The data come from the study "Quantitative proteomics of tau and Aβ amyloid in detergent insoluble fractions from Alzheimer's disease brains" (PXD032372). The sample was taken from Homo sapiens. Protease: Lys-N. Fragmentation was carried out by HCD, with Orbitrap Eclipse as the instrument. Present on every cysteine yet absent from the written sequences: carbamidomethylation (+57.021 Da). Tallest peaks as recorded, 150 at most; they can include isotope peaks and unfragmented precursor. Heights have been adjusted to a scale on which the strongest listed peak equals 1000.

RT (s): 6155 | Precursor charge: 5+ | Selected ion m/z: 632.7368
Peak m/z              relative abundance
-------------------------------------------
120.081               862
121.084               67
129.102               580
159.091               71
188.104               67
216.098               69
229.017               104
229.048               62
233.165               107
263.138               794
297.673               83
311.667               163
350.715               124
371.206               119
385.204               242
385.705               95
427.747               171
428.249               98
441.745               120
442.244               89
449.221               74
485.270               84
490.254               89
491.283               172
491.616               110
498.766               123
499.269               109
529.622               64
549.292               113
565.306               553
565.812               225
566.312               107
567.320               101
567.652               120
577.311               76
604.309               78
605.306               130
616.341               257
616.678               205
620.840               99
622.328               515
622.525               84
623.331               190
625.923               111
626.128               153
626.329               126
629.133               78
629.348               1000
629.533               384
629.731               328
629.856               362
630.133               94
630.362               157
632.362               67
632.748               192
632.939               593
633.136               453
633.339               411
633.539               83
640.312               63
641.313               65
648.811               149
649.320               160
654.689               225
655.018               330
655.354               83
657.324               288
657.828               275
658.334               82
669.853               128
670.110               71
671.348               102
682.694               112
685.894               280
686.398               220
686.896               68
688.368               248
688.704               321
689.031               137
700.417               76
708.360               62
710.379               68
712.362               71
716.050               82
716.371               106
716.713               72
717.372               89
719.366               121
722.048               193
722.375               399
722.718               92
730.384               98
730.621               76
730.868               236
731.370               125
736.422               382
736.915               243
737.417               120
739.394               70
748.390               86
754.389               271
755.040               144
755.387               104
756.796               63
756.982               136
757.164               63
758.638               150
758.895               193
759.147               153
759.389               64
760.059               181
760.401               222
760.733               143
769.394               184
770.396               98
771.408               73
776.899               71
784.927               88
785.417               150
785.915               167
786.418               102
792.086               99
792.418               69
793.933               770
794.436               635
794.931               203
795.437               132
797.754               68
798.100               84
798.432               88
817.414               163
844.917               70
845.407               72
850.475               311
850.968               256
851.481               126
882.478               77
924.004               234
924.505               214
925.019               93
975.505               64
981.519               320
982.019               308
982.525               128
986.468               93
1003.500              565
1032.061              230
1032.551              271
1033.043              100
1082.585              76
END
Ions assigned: 629.348 = y11^2+, 120.081 = Imm-F, 793.933 = y14^2+, 794.436 = y14^2+ isotope, 565.306 = y10^2+, 622.328 = b5, 736.422 = y13^2+, 655.018 = y17^3+ isotope, 688.704 = y18^3+ isotope, 981.519 = y17^2+, 850.475 = y15^2+, 982.019 = y17^2+ isotope, 657.324 = b11^2+, 685.894 = y12^2+, 657.828 = b11^2+ isotope, 616.341 = y16^3+, 688.368 = y18^3+, 385.204 = b6^2+, 730.868 = b12^2+, 924.004 = y16^2+, 1032.061 = y18^2+, 565.812 = y10^2+ isotope, 654.689 = y17^3+, 686.398 = y12^2+ isotope, 924.505 = y16^2+ isotope, 616.678 = y16^3+ isotope, 794.931 = y14^2+ 2nd isotope, 722.048 = y19^3+, 623.331 = b5 isotope, 769.394 = b6, 760.059 = y20^3+, 491.283 = y13^3+, 785.915 = y14-17^2+ isotope, 311.667 = b5^2+, 785.417 = y14-17^2+, 648.811 = b11-17^2+, 795.437 = y14^2+ 3rd isotope, 605.306 = b5-17, 982.525 = y17^2+ 2nd isotope, 731.370 = b12^2+ isotope, 350.715 = y6^2+, 498.766 = b8^2+, 441.745 = b7^2+, 549.292 = b9^2+, 491.616 = y13^3+ isotope, 499.269 = b8^2+ isotope, 566.312 = y10^2+ 2nd isotope, 786.418 = y14-17^2+ 2nd isotope, 620.840 = y11-17^2+, 770.396 = b6 isotope, 385.705 = b6^2+ isotope, 490.254 = b8-17^2+, 442.244 = b7^2+ isotope, 784.927 = y14-18^2+, 485.270 = b4, 655.354 = y17^3+ 2nd isotope, 658.334 = b11^2+ 2nd isotope, 629.133 = parent-18^5+, 604.309 = b5-18, 882.478 = b7, 1082.585 = y19^2+, 700.417 = y6, 844.917 = b14^2+, 216.098 = int. NT, 797.754 = y21^3+, 686.896 = y12^2+ 2nd isotope, 121.084 = Imm-F isotope, 188.104 = int. NT-28, 529.622 = y14^3+
Possible peptides:
  KLNEHFLNTTDFLDTIKSNLDRALGRQ | 99%
Formula: C138H223N41O44 | Calculated mass: 3158.6473 Da | Cleavages seen: 15 of 26 | Protein match: Isocitrate dehydrogenase [NADP], mitochondrial (IDH2, P48735) | Organism: Homo sapiens | Order not fixed by the main ion series: K1-E4, S18-D21, R22-Q27